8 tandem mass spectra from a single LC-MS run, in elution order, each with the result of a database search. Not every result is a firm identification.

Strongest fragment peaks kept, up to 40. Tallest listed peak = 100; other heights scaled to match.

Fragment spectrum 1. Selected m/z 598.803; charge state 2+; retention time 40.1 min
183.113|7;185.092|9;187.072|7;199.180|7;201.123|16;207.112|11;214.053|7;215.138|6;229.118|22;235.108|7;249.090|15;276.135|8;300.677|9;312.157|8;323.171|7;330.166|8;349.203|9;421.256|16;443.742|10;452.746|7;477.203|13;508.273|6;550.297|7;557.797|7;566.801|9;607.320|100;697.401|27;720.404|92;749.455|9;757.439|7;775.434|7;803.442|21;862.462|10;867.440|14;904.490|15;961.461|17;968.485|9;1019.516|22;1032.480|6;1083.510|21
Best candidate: LDTM[Oxidation]LGEFVR
Match probability: 0.99
Modified residues: oxidation on M4 | Bond coverage: 7 of 9 | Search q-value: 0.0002 | Organism: Chlorobaculum tepidum | Stretches of unproven order: F8-R10
Peak labels:
183.113|7 "unknown";185.092|9 "unknown";187.072|7 "int(GE)";199.180|7 "unknown";201.123|16 "a2";207.112|11 "unknown";214.053|7 "unknown";215.138|6 "unknown";229.118|22 "b2";235.108|7 "unknown";249.090|15 "int(TM[Oxidation])";276.135|8 "unknown";300.677|9 "unknown";312.157|8 "b3-H2O";323.171|7 "unknown";330.166|8 "b3";349.203|9 "unknown";421.256|16 "y3";443.742|10 "unknown";452.746|7 "unknown";477.203|13 "b4";508.273|6 "unknown";550.297|7 "y4";557.797|7 "unknown";566.801|9 "parent-CH4SO²⁺";607.320|100 "y5";697.401|27 "unknown";720.404|92 "y6";749.455|9 "unknown";757.439|7 "unknown";775.434|7 "unknown";803.442|21 "y7-CH4SO";862.462|10 "unknown";867.440|14 "y7";904.490|15 "y8-CH4SO";961.461|17 "unknown";968.485|9 "y8";1019.516|22 "y9-CH4SO";1032.480|6 "unknown";1083.510|21 "y9"

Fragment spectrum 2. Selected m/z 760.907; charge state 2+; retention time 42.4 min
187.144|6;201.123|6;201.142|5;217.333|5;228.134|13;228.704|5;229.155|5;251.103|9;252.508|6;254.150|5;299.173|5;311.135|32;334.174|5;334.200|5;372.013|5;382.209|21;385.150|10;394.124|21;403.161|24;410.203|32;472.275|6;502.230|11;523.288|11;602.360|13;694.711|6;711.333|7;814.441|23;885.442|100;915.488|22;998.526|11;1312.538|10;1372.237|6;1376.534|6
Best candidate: [Gln->pyro-Glu]-QAQVLLPPSQSVDR
Match probability: 0.90
Modified residues: cyclisation to pyroglutamate on the N-terminus | Bond coverage: 4 of 13 | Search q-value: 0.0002 | Organism: Chlorobaculum tepidum | Stretches of unproven order: Q1-Q3, P7-R14
Peak labels:
187.144|6 "unknown";201.123|6 "unknown";201.142|5 "unknown";217.333|5 "unknown";228.134|13 "int(QV)";228.704|5 "unknown";229.155|5 "unknown";251.103|9 "unknown";252.508|6 "unknown";254.150|5 "unknown";299.173|5 "int(AQV)";311.135|32 "b3";334.174|5 "unknown";334.200|5 "unknown";372.013|5 "unknown";382.209|21 "a4";385.150|10 "unknown";394.124|21 "unknown";403.161|24 "unknown";410.203|32 "b4";472.275|6 "unknown";502.230|11 "unknown";523.288|11 "b5";602.360|13 "unknown";694.711|6 "unknown";711.333|7 "unknown";814.441|23 "unknown";885.442|100 "y8";915.488|22 "unknown";998.526|11 "y9";1312.538|10 "unknown";1372.237|6 "unknown";1376.534|6 "unknown"
Probably mixed in: DYDVLTPDGSVALR [z=2] - 394.12 [b3], 602.36 [y6], 814.44 [y8], 915.49 [y9]

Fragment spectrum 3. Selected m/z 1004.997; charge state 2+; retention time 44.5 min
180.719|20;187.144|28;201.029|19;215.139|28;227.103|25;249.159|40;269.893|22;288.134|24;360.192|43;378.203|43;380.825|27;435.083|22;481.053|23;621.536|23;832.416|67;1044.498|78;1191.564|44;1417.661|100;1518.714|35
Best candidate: YLTITPEFPDGTQELER
Match probability: 0.90
Modified residues: none | Bond coverage: 6 of 16 | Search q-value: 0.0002 | Organism: Chlorobaculum tepidum | Stretches of unproven order: Y1-T3, P6-E7, P9-D10, G11-R17
Peak labels:
180.719|20 "unknown";187.144|28 "int(LT-CO)";201.029|19 "unknown";215.139|28 "int(LT)";227.103|25 "int(PE)";249.159|40 "a2";269.893|22 "unknown";288.134|24 "unknown";360.192|43 "b3-H2O";378.203|43 "b3";380.825|27 "unknown";435.083|22 "unknown";481.053|23 "unknown";621.536|23 "unknown";832.416|67 "y7";1044.498|78 "y9";1191.564|44 "y10";1417.661|100 "y12";1518.714|35 "y13"

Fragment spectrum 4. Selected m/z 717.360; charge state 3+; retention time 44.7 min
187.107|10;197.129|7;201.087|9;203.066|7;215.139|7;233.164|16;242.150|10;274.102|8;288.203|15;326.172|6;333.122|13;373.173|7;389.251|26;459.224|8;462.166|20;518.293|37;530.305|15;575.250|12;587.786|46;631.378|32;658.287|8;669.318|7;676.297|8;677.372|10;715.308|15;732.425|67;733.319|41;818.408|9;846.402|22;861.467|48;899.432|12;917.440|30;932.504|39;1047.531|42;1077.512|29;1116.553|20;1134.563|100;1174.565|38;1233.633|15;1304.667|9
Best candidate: M[Oxidation]GQEITGIAVSDAETLETIR
Match probability: 0.99
Modified residues: oxidation on M1 | Bond coverage: 16 of 19 | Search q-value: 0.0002 | Organism: Chlorobaculum tepidum | Stretches of unproven order: M1-Q3, I19-R20
Peak labels:
187.107|10 "int(VS)";197.129|7 "int(IT-H2O)";201.087|9 "int(AE)";203.066|7 "int(SD)";215.139|7 "int(IT)";233.164|16 "unknown";242.150|10 "int(GIA)";274.102|8 "int(SDA)";288.203|15 "y2";326.172|6 "unknown";333.122|13 "b3";373.173|7 "int(AVSD)";389.251|26 "y3";459.224|8 "unknown";462.166|20 "b4";518.293|37 "y4";530.305|15 "unknown";575.250|12 "b5";587.786|46 "unknown";631.378|32 "y5";658.287|8 "b6-H2O";669.318|7 "b7-CH4SO";676.297|8 "b6";677.372|10 "unknown";715.308|15 "b7-H2O";732.425|67 "y6";733.319|41 "b7";818.408|9 "a8";846.402|22 "b8";861.467|48 "y7";899.432|12 "b9-H2O";917.440|30 "b9";932.504|39 "y8";1047.531|42 "y9";1077.512|29 "unknown";1116.553|20 "y10-H2O";1134.563|100 "y10";1174.565|38 "unknown";1233.633|15 "y11";1304.667|9 "y12"

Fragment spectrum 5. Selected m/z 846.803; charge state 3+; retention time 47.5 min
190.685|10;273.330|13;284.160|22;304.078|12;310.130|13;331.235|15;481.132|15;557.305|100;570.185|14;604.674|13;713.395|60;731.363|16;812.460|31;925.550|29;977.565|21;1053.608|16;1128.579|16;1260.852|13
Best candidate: VTTLAYKVTPYTFGALVGVPAGNAK
Match probability: 0.90
Modified residues: none | Bond coverage: 6 of 24 | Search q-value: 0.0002 | Organism: Chlorobaculum tepidum | Stretches of unproven order: V1-T9, P10-F13, G14-A15, G18-V19, P20-K25
Peak labels:
190.685|10 "unknown";273.330|13 "unknown";284.160|22 "b3-H2O";304.078|12 "unknown";310.130|13 "unknown";331.235|15 "unknown";481.132|15 "unknown";557.305|100 "y6";570.185|14 "unknown";604.674|13 "unknown";713.395|60 "y8";731.363|16 "unknown";812.460|31 "y9";925.550|29 "y10";977.565|21 "b9";1053.608|16 "y12";1128.579|16 "unknown";1260.852|13 "unknown"

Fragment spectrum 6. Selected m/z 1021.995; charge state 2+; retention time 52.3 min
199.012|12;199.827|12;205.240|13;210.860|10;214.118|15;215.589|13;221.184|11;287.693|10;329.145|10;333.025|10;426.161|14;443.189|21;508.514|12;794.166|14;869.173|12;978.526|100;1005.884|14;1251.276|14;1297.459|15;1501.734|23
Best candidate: VNNDVFNFDPLTYVTER
Match probability: 0.90
Modified residues: none | Bond coverage: 4 of 16 | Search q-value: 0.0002 | Organism: Chlorobaculum tepidum | Stretches of unproven order: V1-N2, N3-D4, F6-D9, P10-R17
Peak labels:
199.012|12 "unknown";199.827|12 "unknown";205.240|13 "unknown";210.860|10 "unknown";214.118|15 "b2";215.589|13 "unknown";221.184|11 "unknown";287.693|10 "unknown";329.145|10 "int(NDV)";333.025|10 "unknown";426.161|14 "b4-NH3";443.189|21 "b4";508.514|12 "unknown";794.166|14 "unknown";869.173|12 "unknown";978.526|100 "y8";1005.884|14 "unknown";1251.276|14 "unknown";1297.459|15 "unknown";1501.734|23 "y12"

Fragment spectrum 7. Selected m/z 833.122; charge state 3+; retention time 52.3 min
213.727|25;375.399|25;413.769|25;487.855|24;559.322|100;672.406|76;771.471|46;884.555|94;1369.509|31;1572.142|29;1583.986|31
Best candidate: LTNDNILGTIAGDDTVLVIPSTVR
Match probability: 0.60
Also possible: anything else (0.40)
Peak labels:
213.727|25 "unknown";375.399|25 "unknown";413.769|25 "unknown";487.855|24 "unknown";559.322|100 "y5";672.406|76 "y6";771.471|46 "y7";884.555|94 "y8";1369.509|31 "unknown";1572.142|29 "unknown";1583.986|31 "unknown"

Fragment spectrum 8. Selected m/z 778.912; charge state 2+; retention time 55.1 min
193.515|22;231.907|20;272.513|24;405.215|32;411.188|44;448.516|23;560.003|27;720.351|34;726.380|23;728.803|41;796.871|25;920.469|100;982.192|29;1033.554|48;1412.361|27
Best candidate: [Gln->pyro-Glu]-QAIDLITVSEELSR
Match probability: 0.90
Modified residues: cyclisation to pyroglutamate on the N-terminus | Bond coverage: 4 of 13 | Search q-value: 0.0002 | Organism: Chlorobaculum tepidum | Stretches of unproven order: Q1-D4, T7-V8, S9-R14
Peak labels:
193.515|22 "unknown";231.907|20 "unknown";272.513|24 "unknown";405.215|32 "unknown";411.188|44 "b4";448.516|23 "unknown";560.003|27 "unknown";720.351|34 "y6";726.380|23 "unknown";728.803|41 "unknown";796.871|25 "unknown";920.469|100 "y8";982.192|29 "unknown";1033.554|48 "y9";1412.361|27 "unknown"

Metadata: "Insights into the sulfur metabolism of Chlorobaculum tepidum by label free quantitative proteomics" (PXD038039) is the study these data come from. Species sampled: Chlorobaculum tepidum TLS. Lysis in S-TRAP buffer, TCEP/IAA, S-TRAP digestion, C18 desalting; nanoLC (C18, 45 min gradient for globules, 180 min for cells) on Orbitrap Fusion Lumos, DDA, HCD. Sample details: material: extracellular sulfur globules; time: 20 hours post incubation. Proteolytic enzyme: trypsin. Peptide fragmentation: HCD.